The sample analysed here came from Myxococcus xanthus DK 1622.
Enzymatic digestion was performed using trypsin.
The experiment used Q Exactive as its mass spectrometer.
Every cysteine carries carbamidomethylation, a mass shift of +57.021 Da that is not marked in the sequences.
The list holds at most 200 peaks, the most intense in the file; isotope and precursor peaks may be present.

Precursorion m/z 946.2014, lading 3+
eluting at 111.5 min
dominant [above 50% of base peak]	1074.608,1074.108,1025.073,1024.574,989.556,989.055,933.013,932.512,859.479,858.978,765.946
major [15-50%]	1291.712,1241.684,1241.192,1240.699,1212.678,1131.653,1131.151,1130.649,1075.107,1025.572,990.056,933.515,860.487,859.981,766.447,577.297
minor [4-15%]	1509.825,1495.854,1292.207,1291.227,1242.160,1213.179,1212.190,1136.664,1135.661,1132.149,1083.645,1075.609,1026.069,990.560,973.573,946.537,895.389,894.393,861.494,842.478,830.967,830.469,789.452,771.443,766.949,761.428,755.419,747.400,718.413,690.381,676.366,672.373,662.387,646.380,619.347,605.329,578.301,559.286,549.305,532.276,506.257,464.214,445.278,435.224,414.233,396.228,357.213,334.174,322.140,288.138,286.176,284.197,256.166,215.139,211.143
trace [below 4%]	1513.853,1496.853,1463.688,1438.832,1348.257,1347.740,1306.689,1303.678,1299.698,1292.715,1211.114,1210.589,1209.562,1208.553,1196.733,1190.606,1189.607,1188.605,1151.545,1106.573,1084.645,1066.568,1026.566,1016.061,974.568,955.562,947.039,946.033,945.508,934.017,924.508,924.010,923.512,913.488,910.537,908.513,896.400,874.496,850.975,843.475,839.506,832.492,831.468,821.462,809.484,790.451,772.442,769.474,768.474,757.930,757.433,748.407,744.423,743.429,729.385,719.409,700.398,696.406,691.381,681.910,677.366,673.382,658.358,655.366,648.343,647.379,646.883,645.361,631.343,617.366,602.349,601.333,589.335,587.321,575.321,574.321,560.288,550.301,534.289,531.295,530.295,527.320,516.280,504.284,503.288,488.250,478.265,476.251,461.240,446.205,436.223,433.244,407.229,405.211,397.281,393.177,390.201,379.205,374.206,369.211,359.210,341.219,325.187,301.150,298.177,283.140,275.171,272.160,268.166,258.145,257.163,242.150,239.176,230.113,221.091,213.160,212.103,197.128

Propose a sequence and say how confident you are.
* AALTGYLVALFGEPAARPQAAPVGAGLVR [99%]

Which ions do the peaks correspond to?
[(768.474, "y8"), (839.506, "y9"), (1135.661, "y12"), (646.380, "y13^2"), (765.946, "y16^2"), (830.469, "y17^2"), (858.978, "y18^2"), (932.512, "y19^2"), (989.055, "y20^2"), (1024.574, "y21^2"), (1074.108, "y22^2"), (1130.649, "y23^2"), (1212.190, "y24^2"), (1240.699, "y25^2"), (1291.227, "y26^2"), (256.166, "b3"), (357.213, "b4"), (414.233, "b5"), (577.297, "b6"), (690.381, "b7"), (789.452, "b8"), (973.573, "b10"), (257.163, "y2-NH3"), (1513.853, "y16-NH3"), (757.433, "y16-NH3^2"), (821.462, "y17-H2O^2"), (923.512, "y19-H2O^2"), (924.010, "y19-NH3^2"), (1016.061, "y21-NH3^2"), (396.228, "b5-H2O"), (559.286, "b6-H2O"), (672.373, "b7-H2O"), (771.443, "b8-H2O"), (842.478, "b9-H2O"), (955.562, "b10-H2O"), (549.305, "a6"), (662.387, "a7"), (197.128, "internal PV"), (213.160, "internal LV"), (215.139, "internal LT"), (221.091, "internal GY"), (242.150, "internal AGL"), (268.166, "internal APV"), (272.160, "internal LTG"), (286.176, "internal ALT"), (322.140, "internal TGY"), (325.187, "internal APVG"), (334.174, "internal GYL"), (341.219, "internal AGLV"), (433.244, "internal GYLV"), (435.224, "internal LTGY"), (436.223, "internal LTGY iso1"), (560.288, "b6-H2O iso1"), (578.301, "b6 iso1"), (646.883, "y13^2 iso1"), (647.379, "y13^2 iso2"), (673.382, "b7-H2O iso1"), (691.381, "b7 iso1"), (757.930, "y16-NH3^2 iso1"), (766.447, "y16^2 iso1"), (766.949, "y16^2 iso2"), (769.474, "y8 iso1"), (772.442, "b8-H2O iso1"), (790.451, "b8 iso1"), (830.967, "y17^2 iso1"), (831.468, "y17^2 iso2"), (843.475, "b9-H2O iso1"), (859.479, "y18^2 iso1"), (859.981, "y18^2 iso2"), (860.487, "y18^2 iso3"), (924.508, "y19-NH3^2 iso1"), (933.013, "y19^2 iso1"), (933.515, "y19^2 iso2"), (934.017, "y19^2 iso3"), (974.568, "b10 iso1"), (989.556, "y20^2 iso1"), (990.056, "y20^2 iso2"), (990.560, "y20^2 iso3"), (1025.073, "y21^2 iso1"), (1025.572, "y21^2 iso2"), (1026.069, "y21^2 iso3"), (1074.608, "y22^2 iso1"), (1075.107, "y22^2 iso2"), (1075.609, "y22^2 iso3"), (1131.151, "y23^2 iso1"), (1131.653, "y23^2 iso2"), (1132.149, "y23^2 iso3"), (1136.664, "y12 iso1"), (1241.192, "y25^2 iso1"), (1241.684, "y25^2 iso2")]
Looks chimeric with: IGLIGGGQIGGNLALLAVQK (2+), giving y2 275.171, b3 284.197, b4 397.281, y4 445.278, b8 696.406, b9 809.484, y11 1083.645, y12 1196.733, y15 1438.832, y16 1495.854